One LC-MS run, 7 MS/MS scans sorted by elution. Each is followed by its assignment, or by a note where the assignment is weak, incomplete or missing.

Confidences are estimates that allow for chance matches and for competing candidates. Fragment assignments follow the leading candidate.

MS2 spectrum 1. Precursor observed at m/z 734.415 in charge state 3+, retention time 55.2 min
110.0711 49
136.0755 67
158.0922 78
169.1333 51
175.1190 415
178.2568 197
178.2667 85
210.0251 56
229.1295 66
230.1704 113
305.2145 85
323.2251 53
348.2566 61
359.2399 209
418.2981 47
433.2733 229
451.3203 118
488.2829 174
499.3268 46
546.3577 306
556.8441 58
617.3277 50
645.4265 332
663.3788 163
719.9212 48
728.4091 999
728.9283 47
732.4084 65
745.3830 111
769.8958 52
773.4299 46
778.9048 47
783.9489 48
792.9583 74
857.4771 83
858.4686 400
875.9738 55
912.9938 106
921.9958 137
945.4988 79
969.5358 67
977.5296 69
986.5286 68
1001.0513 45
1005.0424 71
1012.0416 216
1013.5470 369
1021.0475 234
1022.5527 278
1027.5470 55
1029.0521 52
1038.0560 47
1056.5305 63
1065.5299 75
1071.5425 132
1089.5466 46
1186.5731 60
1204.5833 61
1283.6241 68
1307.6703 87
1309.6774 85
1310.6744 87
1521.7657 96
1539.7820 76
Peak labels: no assignments
Hits: no reliable match

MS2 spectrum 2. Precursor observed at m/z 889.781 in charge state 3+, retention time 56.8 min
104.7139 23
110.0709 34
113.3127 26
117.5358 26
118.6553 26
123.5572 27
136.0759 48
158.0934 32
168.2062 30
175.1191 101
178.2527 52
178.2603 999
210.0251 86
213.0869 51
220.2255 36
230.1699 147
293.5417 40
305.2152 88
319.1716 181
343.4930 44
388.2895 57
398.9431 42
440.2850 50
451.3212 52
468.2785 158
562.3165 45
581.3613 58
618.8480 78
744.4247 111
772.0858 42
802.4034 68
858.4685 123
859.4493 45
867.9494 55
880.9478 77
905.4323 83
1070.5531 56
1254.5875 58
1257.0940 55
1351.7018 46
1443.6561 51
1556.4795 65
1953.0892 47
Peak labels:
y1 +R: 175.12
y3 +SG: 319.17
y8^2+: 618.85
y9 +N(+0.98): 1351.70
y13^2+: 905.43
b1 +(+304.21)-Y: 468.28
b2 +L: 581.36
b3 +Y: 744.42
b4 +N: 858.47
b6 +PD: 1070.55
y1-NH3: 158.09
a1: 440.29
imm(Y): 136.08
whole tag: 305.22
Hits: {"(+304.21)-YLYNPDMDN(+0.98)QK(+304.21)LEDSGR": "strong"}

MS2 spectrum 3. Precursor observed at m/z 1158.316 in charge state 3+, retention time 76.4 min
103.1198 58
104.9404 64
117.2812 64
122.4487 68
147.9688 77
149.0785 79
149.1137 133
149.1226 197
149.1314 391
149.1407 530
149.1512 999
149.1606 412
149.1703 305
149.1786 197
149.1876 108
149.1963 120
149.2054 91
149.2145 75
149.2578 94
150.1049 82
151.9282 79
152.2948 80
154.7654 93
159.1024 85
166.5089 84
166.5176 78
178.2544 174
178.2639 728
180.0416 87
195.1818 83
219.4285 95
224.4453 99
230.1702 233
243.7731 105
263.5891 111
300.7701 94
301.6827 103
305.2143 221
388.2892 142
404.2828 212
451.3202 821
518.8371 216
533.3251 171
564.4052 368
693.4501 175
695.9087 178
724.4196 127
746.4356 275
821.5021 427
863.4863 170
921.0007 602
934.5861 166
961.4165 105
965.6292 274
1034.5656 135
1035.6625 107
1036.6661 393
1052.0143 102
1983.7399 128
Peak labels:
y1 +K(+304.21): 451.32
y2 +I: 564.41
y3 +E: 693.45
y4 +Q: 821.50
y5 +I: 934.59
b1 +(+304.21)-V: 404.28
b2 +E: 533.33
b3 +K(+304.21): 965.63
b4 +A: 1036.67
b4^2+: 518.84
b7^2+ +PQE: 695.91
b8^2+ +T: 746.44
b10^2+ +YA: 863.49
b11^2+ +D: 921.00
b14^2+ +IGG: 1034.57
whole tag: 305.21
Hits: {"(+304.21)-VEK(+304.21)APQETYADIGGLDNQIQEIK(+304.21) as its M+1 isotope": "very strong"}

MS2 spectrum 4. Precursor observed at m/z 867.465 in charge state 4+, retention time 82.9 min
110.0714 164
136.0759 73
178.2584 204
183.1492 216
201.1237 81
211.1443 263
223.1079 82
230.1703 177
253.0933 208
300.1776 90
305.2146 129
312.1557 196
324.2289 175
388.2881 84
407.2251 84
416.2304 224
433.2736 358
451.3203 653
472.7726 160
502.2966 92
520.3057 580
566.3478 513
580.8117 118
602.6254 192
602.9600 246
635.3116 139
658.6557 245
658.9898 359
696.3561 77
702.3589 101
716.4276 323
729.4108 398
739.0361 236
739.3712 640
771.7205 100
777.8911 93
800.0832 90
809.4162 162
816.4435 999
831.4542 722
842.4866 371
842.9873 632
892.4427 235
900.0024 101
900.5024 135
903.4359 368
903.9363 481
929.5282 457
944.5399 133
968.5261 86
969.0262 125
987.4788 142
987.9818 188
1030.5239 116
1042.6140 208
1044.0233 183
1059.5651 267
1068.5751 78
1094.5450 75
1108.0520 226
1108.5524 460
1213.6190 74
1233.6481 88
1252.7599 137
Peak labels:
y1 +K(+304.21): 451.32
y2 +D: 566.35
y3 +Y: 729.41
y4 +S: 816.44
y5 +I: 929.53
y6 +L: 1042.61
y8 +PL: 1252.76
y13^2+: 900.00
y14^2+ +H: 968.53
b1 +(+304.21)-Q: 433.27
b2 +S: 520.31
b4 +PV: 716.43
b5 +D: 831.45
b6 +I: 944.54
b7 +D: 1059.57
b14^2+: 903.44
b16^2+ +PA: 987.48
b17^2+ +L: 1044.02
b18^2+ +Q: 1108.05
b2-H2O: 502.30
int(PL-CO): 183.15
int(IS): 201.12
int(PL): 211.14
int(PVD): 312.16
int(PLL): 324.23
imm(H): 110.07
imm(Y): 136.08
whole tag: 305.21
y13^2+ 13C: 900.50
b14^2+ 13C: 903.94
y14^2+ 13C: 969.03
b16^2+ 13C: 987.98
b18^2+ 13C: 1108.55
Hits: {"(+304.21)-QSPVDIDTATAQHDPALQPLLISYDK(+304.21) with a sodium ion in place of a proton (+21.982 Da); the site is not settled": "strong"}

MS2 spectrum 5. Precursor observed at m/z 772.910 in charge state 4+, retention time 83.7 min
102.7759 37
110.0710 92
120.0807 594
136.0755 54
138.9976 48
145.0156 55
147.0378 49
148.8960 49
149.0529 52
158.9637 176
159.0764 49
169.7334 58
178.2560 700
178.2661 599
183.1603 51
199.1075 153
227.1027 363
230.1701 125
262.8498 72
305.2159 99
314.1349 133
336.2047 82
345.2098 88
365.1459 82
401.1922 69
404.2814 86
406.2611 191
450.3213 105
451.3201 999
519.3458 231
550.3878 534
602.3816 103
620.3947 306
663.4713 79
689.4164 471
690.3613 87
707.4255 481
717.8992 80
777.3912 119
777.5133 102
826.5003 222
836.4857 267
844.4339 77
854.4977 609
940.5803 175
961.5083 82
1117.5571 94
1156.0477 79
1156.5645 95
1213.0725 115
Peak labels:
y1 +K(+304.21): 451.32
y2 +V: 550.39
y3 +L: 663.47
y4 +N: 777.51
y5 +Y: 940.58
y9^2+: 717.90
y17^2+: 1117.56
b1 +(+304.21)-T: 406.26
b2 +L: 519.35
b3 +T: 620.39
b4 +S: 707.43
b5 +F: 854.50
b18^2+: 1156.05
b19^2+ +N: 1213.07
b3-H2O: 602.38
b4-H2O: 689.42
b5-H2O: 836.49
a5: 826.50
int(SA): 159.08
int(PE-CO): 199.11
int(PE): 227.10
int(PES): 314.13
imm(H): 110.07
imm(F): 120.08
imm(Y): 136.08
whole tag: 305.22
Hits: {"(+304.21)-TLTSFPESSAEQALDHEYNLVK(+304.21) as its M+1 isotope": "very strong"}

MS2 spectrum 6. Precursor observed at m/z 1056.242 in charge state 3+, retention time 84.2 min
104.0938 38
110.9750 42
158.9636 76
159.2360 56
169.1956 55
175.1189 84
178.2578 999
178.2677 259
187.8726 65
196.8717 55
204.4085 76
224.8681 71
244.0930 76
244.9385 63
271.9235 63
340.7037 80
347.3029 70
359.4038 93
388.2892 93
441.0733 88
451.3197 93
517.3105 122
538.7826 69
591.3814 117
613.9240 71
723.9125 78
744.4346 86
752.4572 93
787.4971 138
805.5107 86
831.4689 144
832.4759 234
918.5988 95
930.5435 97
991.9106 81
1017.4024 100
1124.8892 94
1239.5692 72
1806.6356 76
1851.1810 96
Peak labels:
y1 +R: 175.12
y5: 517.31
y7 +NL: 744.43
y8 +S: 831.47
y9 +V: 930.54
b3 +K(+304.21)GT: 591.38
b5 +IT: 805.51
b6 +I: 918.60
b5-H2O: 787.50
Hits: {"K(+304.21)GTITIQDTGIGM(+15.99)TQEELVSNLGTIAR": "weak", "(+304.21)-KGTITIQDTGIGM(+15.99)TQEELVSNLGTIAR": "weak"}

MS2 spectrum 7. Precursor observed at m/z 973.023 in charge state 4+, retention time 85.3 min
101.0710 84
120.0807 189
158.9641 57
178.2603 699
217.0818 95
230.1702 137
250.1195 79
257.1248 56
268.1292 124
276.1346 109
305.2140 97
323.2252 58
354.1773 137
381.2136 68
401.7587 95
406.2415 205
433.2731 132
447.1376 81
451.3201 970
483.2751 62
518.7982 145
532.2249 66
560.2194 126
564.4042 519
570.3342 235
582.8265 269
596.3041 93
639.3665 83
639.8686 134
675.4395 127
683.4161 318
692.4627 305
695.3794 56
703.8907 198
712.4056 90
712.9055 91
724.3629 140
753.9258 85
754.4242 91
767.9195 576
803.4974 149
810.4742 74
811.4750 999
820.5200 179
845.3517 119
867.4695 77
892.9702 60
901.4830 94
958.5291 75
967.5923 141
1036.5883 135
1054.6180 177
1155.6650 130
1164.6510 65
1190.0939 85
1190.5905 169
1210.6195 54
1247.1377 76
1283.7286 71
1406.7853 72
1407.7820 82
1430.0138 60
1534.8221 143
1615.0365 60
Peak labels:
y1 +K(+304.21): 451.32
y2 +L: 564.40
y3 +Q: 692.46
y4 +Q: 820.52
y5 +F: 967.59
y6 +S: 1054.62
y7 +T: 1155.67
y8 +Q: 1283.73
b1 +(+304.21)-Q: 433.27
b2 +H: 570.33
b3 +L: 683.42
b4 +Q: 811.48
b4^2+: 406.24
b6^2+ +PG: 483.28
b7 +A: 1036.59
b7^2+: 518.80
b8 +Q: 1164.65
b8^2+: 582.83
b9^2+ +L: 639.37
b10 +E: 1406.79
b10^2+: 703.89
b11 +Q: 1534.82
b11^2+: 767.92
b19^2+: 1190.09
y3-NH3: 675.44
y4-NH3: 803.50
b10-NH3^2+: 695.38
b14-H2O^2+: 901.48
int(SE): 217.08
int(QQ): 257.12
int(FQ): 276.13
int(QPGA): 354.18
int(SEDD): 447.14
int(PGAQLE): 596.30
imm(Q): 101.07
imm(F): 120.08
whole tag: 305.21
b9^2+ 13C: 639.87
b19^2+ 13C: 1190.59
b10 13C: 1407.78
Hits: {"(+304.21)-QHLQPGAQLEQPTSISEDDLIQTSFQQLK(+304.21) as its M+1 isotope": "very strong"}

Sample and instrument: Organism: Mus musculus. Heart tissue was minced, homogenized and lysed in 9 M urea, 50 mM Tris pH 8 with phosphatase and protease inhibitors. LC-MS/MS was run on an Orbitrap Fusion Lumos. Sample details: material: heart. The digest was prepared with trypsin. The spectra come from Orbitrap Fusion Lumos, and fragmentation was by HCD.